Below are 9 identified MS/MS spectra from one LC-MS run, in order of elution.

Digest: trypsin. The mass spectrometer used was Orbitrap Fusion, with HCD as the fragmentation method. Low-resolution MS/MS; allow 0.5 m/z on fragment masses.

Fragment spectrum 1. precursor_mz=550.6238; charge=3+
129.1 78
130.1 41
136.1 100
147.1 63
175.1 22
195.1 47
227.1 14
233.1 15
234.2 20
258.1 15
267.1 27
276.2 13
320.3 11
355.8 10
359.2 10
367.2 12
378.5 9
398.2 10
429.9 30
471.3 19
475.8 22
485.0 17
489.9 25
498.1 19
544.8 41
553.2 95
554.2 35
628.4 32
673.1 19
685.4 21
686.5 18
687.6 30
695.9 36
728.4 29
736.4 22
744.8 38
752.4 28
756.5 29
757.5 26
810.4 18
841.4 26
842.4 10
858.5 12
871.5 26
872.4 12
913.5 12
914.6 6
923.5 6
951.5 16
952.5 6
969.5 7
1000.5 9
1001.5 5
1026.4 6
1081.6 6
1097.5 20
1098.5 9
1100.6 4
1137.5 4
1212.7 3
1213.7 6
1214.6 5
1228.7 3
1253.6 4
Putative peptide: HGTAADPEDAVRVALK [near certain]
Bond coverage: 10 of 15
Fragment assignments:
147.1 y(1)
685.4 y(6)
756.5 y(7)
871.5 y(8)
1000.5 y(9)
1097.5 y(10)
1212.7 y(11)
728.4 y(14)++
195.1 b(2)
367.2 b(4)
553.2 b(6)
695.9 b(14)++
752.4 b(15)++
129.1 y(1)-H2O
544.8 parent-H2O+++
554.2 b(6) isotope
872.4 y(8) isotope
1001.5 y(9) isotope
1098.5 y(10) isotope

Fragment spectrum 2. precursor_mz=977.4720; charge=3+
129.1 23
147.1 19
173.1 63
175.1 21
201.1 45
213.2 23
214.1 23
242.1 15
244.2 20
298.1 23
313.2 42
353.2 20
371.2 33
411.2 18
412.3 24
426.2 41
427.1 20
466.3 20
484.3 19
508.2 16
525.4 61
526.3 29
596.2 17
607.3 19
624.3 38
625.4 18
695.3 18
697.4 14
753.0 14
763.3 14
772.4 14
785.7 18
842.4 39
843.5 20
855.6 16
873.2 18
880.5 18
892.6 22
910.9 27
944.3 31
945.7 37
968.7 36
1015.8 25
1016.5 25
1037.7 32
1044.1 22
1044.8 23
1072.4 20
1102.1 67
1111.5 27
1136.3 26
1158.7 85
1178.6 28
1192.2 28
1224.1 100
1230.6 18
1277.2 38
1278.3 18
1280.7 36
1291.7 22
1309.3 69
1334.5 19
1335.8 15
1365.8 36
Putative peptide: SIIGLMIESNIHEGNQSSEQPRSEM[Oxidation]K [very likely]
Bond coverage: 11 of 25
Fragment assignments:
147.1 y(1)
763.3 y(6)
880.5 y(15)++
1037.7 y(18)++
1102.1 y(19)++
1158.7 y(20)++
1224.1 y(21)++
1280.7 y(22)++
1309.3 y(23)++
1365.8 y(24)++
910.9 y(24)+++
201.1 b(2)
371.2 b(4)
484.3 b(5)
944.3 b(9)
129.1 y(1)-H2O
353.2 b(4)-H2O
466.3 b(5)-H2O
173.1 a(2)
873.2 y(23)+++ or y(7)-H2O

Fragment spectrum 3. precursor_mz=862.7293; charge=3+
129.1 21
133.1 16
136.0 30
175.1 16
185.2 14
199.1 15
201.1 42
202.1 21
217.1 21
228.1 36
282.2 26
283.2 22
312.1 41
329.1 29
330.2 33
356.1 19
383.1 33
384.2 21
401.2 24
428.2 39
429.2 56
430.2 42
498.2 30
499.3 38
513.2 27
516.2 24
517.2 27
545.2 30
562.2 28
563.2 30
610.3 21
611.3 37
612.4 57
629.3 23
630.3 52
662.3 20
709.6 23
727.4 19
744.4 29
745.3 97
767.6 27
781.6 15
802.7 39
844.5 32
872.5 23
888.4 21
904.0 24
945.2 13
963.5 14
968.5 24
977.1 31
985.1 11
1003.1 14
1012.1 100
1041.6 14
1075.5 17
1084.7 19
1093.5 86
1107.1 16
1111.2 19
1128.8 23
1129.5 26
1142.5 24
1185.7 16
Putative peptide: ESLAYSESDWGPSLDDYDRRPK [very likely]
Bond coverage: 8 of 21; Protein's organism: Mus musculus
Fragment assignments:
802.7 y(13)++
904.0 y(15)++
968.5 y(16)++
1012.1 y(17)++
1093.5 y(18)++
1129.5 y(19)++
1185.7 y(20)++
217.1 b(2)
330.2 b(3)
401.2 b(4)
662.3 b(12)++
129.1 y(1)-H2O
1003.1 y(17)-H2O++
199.1 b(2)-H2O
383.1 b(4)-H2O or y(3)-NH3
136.0 imm. Y

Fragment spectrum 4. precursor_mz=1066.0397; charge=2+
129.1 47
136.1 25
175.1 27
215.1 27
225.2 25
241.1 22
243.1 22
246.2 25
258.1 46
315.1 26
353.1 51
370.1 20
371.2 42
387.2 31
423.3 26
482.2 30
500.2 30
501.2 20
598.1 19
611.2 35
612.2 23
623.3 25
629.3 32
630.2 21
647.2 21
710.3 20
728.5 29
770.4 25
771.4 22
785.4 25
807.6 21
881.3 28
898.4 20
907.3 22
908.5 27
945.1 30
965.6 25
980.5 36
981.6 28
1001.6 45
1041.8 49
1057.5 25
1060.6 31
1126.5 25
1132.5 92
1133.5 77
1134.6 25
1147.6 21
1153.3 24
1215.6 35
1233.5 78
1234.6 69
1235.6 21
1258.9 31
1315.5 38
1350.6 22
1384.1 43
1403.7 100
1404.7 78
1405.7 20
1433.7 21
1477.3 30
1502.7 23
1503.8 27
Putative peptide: ELQEEVGITPQHFSLFEK [near certain]
Bond coverage: 13 of 17
Fragment assignments:
423.3 y(3)
623.3 y(5)
770.4 y(6)
907.3 y(7)
1132.5 y(9)
1233.5 y(10)
1403.7 y(12)
1502.7 y(13)
945.1 y(16)++
1001.6 y(17)++
243.1 b(2)
371.2 b(3)
500.2 b(4)
629.3 b(5)
728.5 b(6)
785.4 b(7)
898.4 b(8)
129.1 y(1)-H2O
258.1 y(2)-H2O
807.6 y(14)-H2O++
225.2 b(2)-H2O
353.1 b(3)-H2O
482.2 b(4)-H2O
611.2 b(5)-H2O
710.3 b(6)-H2O
881.3 b(8)-NH3
215.1 a(2)
1133.5 y(9) isotope
1234.6 y(10) isotope
1404.7 y(12) isotope
1503.8 y(13) isotope

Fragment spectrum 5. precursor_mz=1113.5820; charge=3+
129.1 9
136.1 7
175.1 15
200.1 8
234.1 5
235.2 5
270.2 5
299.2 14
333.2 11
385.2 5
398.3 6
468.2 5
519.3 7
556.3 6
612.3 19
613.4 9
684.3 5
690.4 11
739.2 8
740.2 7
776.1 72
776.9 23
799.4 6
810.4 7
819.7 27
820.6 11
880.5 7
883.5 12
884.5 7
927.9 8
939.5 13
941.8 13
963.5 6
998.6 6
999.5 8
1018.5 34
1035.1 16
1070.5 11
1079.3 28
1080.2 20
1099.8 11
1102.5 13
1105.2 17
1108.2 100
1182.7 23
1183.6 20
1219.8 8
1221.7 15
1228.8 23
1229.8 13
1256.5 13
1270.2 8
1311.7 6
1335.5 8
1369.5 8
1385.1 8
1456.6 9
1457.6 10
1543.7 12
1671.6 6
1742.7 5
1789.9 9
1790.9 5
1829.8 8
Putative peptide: ASEPAGGPRREDIVDTMVFKPSDVLLVHFR [very likely]
Bond coverage: 10 of 29; Protein's organism: Mus musculus
Fragment assignments:
175.1 y(1)
883.5 y(7)
998.6 y(8)
1182.7 y(10)
1457.6 y(12)
1385.1 y(23)++
385.2 b(4)
612.3 b(12)++
776.1 b(15)++
941.8 b(18)++
1079.3 b(20)++
1228.8 b(23)++
819.7 b(23)+++
927.9 b(26)+++
270.2 b(3)-H2O
1219.8 b(23)-H2O++
1070.5 b(20)-NH3++ or b(20)-H2O++
884.5 y(7) isotope
1183.6 y(10) isotope

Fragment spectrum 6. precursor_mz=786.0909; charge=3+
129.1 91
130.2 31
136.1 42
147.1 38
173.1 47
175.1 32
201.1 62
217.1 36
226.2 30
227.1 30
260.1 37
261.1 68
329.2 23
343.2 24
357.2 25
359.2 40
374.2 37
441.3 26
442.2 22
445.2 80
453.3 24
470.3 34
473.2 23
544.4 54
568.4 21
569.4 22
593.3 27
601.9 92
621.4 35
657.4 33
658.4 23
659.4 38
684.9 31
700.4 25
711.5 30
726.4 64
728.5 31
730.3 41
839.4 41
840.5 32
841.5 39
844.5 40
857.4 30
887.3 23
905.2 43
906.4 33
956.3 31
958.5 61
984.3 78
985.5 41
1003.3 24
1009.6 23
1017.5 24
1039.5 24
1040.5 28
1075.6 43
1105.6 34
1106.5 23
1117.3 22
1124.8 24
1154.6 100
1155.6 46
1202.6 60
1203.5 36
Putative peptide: ISLGVKQLAEDPFNNWVALNK [near certain]
Bond coverage: 14 of 20
Fragment assignments:
147.1 y(1)
261.1 y(2)
374.2 y(3)
445.2 y(4)
544.4 y(5)
730.3 y(6)
844.5 y(7)
958.5 y(8)
1202.6 y(10)
601.9 y(10)++
659.4 y(11)++
201.1 b(2)
470.3 b(5)
726.4 b(7)
839.4 b(8)
1154.6 b(11)
357.2 y(3)-NH3
173.1 a(2)
343.2 a(4)
593.3 y(10)-NH3++ or y(10)-H2O++
1039.5 b(10) or b(19)-H2O++
1105.6 y(9) or b(20)++
1155.6 b(11) isotope
1203.5 y(10) isotope

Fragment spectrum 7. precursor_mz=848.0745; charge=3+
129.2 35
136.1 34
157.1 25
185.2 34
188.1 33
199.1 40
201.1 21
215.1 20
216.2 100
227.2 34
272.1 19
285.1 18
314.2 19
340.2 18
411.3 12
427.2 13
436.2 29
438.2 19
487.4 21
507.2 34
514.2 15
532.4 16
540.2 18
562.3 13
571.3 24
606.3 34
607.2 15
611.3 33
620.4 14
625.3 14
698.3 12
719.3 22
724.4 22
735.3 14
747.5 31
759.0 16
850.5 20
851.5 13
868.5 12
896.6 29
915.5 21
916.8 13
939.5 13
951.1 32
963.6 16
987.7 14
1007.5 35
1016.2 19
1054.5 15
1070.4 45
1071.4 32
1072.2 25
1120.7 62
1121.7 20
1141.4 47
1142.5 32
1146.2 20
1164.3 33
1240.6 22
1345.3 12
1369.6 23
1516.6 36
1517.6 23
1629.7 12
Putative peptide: NTSPEIAEAIFEVAGYDEKMAEK [near certain]
Bond coverage: 14 of 22
Fragment assignments:
606.3 y(5)
735.3 y(6)
507.2 y(8)++
1070.4 y(9)
1141.4 y(10)
571.3 y(10)++
1240.6 y(11)
1369.6 y(12)
1516.6 y(13)
759.0 y(13)++
1629.7 y(14)
915.5 y(16)++
951.1 y(17)++
1007.5 y(18)++
1120.7 y(20)++
747.5 y(20)+++
1164.3 y(21)++
216.2 b(2)
285.1 b(3)-H2O
625.3 b(6)-NH3
188.1 a(2)
136.1 imm. Y
607.2 y(5) isotope
1071.4 y(9) isotope
1142.5 y(10) isotope
1517.6 y(13) isotope

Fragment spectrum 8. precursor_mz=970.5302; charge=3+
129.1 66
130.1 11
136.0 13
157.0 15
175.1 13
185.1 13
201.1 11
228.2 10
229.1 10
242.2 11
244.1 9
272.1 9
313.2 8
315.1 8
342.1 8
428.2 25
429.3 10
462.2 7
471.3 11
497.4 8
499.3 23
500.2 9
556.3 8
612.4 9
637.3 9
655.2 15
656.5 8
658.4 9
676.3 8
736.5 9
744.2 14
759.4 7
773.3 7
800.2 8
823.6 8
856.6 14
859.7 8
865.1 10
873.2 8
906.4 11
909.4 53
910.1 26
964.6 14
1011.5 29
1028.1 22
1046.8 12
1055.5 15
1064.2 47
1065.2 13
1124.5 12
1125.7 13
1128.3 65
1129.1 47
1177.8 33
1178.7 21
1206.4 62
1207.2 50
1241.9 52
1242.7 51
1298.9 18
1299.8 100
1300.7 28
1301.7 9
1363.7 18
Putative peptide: ALKDAGVEADEVLEVVMVGGSTRVPLVR [very likely]
Bond coverage: 11 of 27
Fragment assignments:
175.1 y(1)
800.2 y(15)++
856.6 y(16)++
906.4 y(17)++
1028.1 y(19)++
1128.3 y(21)++
1177.8 y(22)++
1206.4 y(23)++
1241.9 y(24)++
1363.7 y(26)++
909.4 y(26)+++
185.1 b(2)
313.2 b(3)
428.2 b(4)
499.3 b(5)
556.3 b(6)
655.2 b(7)
637.3 b(7)-H2O
471.3 a(5)
964.6 parent-H2O+++
500.2 b(5) isotope

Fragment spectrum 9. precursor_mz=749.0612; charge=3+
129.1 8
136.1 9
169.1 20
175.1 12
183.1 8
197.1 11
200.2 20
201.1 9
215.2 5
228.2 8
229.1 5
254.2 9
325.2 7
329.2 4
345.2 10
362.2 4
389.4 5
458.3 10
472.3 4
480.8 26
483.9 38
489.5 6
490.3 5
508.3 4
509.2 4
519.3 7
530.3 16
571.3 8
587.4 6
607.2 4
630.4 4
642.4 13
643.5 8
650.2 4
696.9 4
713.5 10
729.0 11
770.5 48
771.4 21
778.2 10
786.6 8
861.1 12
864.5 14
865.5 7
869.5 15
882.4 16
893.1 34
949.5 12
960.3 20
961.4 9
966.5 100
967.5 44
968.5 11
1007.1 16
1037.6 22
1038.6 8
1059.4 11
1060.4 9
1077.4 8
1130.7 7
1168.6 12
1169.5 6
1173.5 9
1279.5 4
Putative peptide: MTDSNTQLSVMAPVGAALLGLR [near certain]
Bond coverage: 14 of 21
Fragment assignments:
175.1 y(1)
345.2 y(3)
458.3 y(4)
571.3 y(5)
642.4 y(6)
713.5 y(7)
770.5 y(8)
869.5 y(9)
966.5 y(10)
483.9 y(10)++
1037.6 y(11)
519.3 y(11)++
1168.6 y(12)
1007.1 y(20)++
650.2 b(6)
778.2 b(7)
1077.4 b(10)
1279.5 b(12)
215.2 b(2)-H2O
960.3 b(9)-H2O
1059.4 b(10)-H2O
949.5 y(19)++ or y(10)-NH3
771.4 y(8) isotope
967.5 y(10) isotope
1038.6 y(11) isotope
1169.5 y(12) isotope